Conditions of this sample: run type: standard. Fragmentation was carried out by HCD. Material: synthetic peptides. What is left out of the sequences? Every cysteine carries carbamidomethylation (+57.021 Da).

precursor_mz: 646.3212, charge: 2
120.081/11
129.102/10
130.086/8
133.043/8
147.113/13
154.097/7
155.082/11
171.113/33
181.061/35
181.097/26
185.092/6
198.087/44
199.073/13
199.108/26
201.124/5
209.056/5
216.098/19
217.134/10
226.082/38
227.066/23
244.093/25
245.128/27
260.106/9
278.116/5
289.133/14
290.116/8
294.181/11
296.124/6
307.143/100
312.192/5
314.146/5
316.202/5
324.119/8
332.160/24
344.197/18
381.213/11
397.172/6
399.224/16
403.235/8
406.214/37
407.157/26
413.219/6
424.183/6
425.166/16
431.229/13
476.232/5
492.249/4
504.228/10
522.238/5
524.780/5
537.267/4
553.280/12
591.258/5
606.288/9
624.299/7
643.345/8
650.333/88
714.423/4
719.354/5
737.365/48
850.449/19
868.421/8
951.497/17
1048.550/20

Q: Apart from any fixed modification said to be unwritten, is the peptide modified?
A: No, there is none to report.

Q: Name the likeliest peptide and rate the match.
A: QDPTLSPFVCK (prob. 99%)

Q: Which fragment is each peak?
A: {"307.143": "y2", "650.333": "y5", "737.365": "y6", "226.082": "b2-H2O", "406.214": "y3", "171.113": "internal PT-CO", "245.128": "internal PF", "199.108": "internal PT", "181.097": "internal PT-H2O", "244.093": "b2", "332.160": "internal SPF", "227.066": "b2-NH3", "1048.550": "y9", "216.098": "a2", "850.449": "y7", "344.197": "internal PFV", "951.497": "y8", "399.224": "internal PTLS", "425.166": "b4-NH3", "289.133": "y2-H2O", "431.229": "internal SPFV", "147.113": "y1", "553.280": "y4", "120.081": "imm. F", "294.181": "internal PTL-H2O", "504.228": "internal PFVC", "129.102": "y1-H2O", "217.134": "internal PF-CO", "260.106": "internal VC", "324.119": "b3-NH3", "290.116": "y2-NH3", "643.345": "internal PTLSPF", "133.043": "imm. C(cam)", "868.421": "b8-H2O", "130.086": "y1-NH3", "624.299": "b6-H2O", "185.092": "internal SP", "424.183": "b4-H2O", "312.192": "internal PTL", "719.354": "y6-H2O", "201.124": "internal LS", "524.780": "y9(2+)", "537.267": "b5-H2O"}

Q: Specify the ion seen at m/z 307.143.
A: m/z 307.143 is assigned as y2, that is, the last 2 residues (CK), charge 1+.

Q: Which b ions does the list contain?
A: b2.

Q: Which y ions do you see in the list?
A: y1, y2, y3, y4, y5, y6, y7, y8 and y9.

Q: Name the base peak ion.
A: At m/z 307.143 the ion is y2, which denotes the last 2 residues (CK), charge 1+.